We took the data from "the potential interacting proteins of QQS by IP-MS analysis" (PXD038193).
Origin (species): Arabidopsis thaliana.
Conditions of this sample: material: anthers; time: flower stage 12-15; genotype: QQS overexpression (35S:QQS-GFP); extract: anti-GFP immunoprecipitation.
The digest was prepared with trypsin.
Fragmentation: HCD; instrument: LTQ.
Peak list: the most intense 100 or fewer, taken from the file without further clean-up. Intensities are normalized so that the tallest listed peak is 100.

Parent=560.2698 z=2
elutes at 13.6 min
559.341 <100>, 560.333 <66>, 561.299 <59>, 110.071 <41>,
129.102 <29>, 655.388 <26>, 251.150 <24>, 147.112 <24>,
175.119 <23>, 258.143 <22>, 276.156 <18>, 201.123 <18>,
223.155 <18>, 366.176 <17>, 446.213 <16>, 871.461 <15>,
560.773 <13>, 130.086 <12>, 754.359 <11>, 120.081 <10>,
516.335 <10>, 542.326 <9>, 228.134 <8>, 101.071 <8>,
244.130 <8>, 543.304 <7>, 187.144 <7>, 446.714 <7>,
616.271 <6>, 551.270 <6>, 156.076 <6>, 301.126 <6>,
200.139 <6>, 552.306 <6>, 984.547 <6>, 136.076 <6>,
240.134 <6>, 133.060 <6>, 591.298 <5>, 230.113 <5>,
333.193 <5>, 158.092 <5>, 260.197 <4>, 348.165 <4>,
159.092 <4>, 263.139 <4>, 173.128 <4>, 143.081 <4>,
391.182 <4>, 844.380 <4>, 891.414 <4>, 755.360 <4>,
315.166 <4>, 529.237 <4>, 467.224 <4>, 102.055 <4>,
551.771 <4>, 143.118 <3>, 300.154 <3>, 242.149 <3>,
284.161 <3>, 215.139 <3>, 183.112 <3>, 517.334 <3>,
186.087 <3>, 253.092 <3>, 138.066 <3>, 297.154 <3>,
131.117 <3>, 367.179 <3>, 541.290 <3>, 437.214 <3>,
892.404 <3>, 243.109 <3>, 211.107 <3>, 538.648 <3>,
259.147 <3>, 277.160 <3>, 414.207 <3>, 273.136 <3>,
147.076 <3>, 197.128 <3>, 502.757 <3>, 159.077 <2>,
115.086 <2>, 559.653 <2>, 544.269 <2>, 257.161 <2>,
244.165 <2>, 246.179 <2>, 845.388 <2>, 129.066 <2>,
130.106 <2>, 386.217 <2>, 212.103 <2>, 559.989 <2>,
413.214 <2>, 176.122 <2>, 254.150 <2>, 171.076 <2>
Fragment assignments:
imm. E: 102.055
imm. H: 110.071
y1-H2O: 129.102
y1-NH3: 130.086
y1-H2O 13C: 130.106
imm. Y: 136.076
y1: 147.112
a2: 201.123
b2-H2O: 211.107
y2-H2O: 258.143
y2-H2O 13C: 259.147
y2: 276.156
y2 13C: 277.160
b3-H2O: 348.165
b3: 366.176
b3 13C: 367.179
y3: 391.182
y7-H2O(2+): 437.214
y7(2+): 446.213
y7(2+) 13C: 446.714
y8(2+): 502.757
b4: 529.237
p-H2O(2+): 551.270
p-H2O(2+) 13C: 551.771
y5: 591.298
y6: 754.359
y6 13C: 755.360
b7: 844.380
b7 13C: 845.388
y7: 891.414
Interpretation: DIHYTVDEK
Posterior probability: 99%
Lower-ranked matches: none found
Mods: none
Formula: C49H74N12O18
Calculated mass: 1118.5244 Da
Precursor error: +0.6 ppm
Share of listed intensity explained: 32%
Cleavages seen: 7 of 8
Precursor neutral mass: 1118.525 Da
Order not fixed by the main ion series: T5-V6